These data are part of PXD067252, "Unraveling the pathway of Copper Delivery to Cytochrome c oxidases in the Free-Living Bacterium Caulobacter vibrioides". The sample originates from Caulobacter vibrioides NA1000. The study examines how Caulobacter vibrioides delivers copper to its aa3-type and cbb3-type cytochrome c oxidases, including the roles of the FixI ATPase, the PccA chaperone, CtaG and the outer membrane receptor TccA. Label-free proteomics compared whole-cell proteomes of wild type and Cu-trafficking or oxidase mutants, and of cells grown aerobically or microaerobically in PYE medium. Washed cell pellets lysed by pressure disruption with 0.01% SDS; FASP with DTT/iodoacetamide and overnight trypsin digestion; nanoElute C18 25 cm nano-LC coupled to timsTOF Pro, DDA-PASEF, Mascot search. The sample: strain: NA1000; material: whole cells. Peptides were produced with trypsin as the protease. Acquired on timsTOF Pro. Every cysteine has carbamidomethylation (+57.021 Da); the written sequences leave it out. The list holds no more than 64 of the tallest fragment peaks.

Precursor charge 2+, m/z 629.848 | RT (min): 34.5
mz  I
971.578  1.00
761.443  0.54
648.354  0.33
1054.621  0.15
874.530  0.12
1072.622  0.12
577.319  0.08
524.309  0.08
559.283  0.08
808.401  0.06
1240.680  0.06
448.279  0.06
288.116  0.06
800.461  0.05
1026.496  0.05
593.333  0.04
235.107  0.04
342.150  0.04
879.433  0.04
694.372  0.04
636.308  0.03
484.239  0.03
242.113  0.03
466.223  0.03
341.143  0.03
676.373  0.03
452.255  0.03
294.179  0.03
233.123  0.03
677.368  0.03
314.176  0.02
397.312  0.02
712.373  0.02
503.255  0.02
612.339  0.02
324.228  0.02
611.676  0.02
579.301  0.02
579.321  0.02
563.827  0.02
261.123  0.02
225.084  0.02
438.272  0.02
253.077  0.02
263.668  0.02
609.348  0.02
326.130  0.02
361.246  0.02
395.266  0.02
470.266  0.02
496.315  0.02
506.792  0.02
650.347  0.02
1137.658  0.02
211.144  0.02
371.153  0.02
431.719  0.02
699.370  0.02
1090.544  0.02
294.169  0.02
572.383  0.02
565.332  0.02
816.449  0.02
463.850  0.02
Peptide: DATPIIAESTLK [0.99]
Formula: C55H95N13O20
Cleavages seen: 8 of 11
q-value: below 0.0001
Protein: histidine kinase (CCNA_01846, A0A0H3C988)
Protein positions: 332-343
Species: Caulobacter vibrioides
Peak annotations:
- 211.144: PI internal
- 288.116: b_3
- 324.228: PII internal
- 361.246: y_3
- 395.266: PIIA internal
- 448.279: y_4
- 524.309: PIIAE internal
- 563.827: y_11-NH3++
- 577.319: y_5
- 593.333: b_6-H2O
- 648.354: y_6
- 761.443: y_7
- 874.530: y_8
- 971.578: y_9
- 1054.621: y_10-H2O
- 1072.622: y_10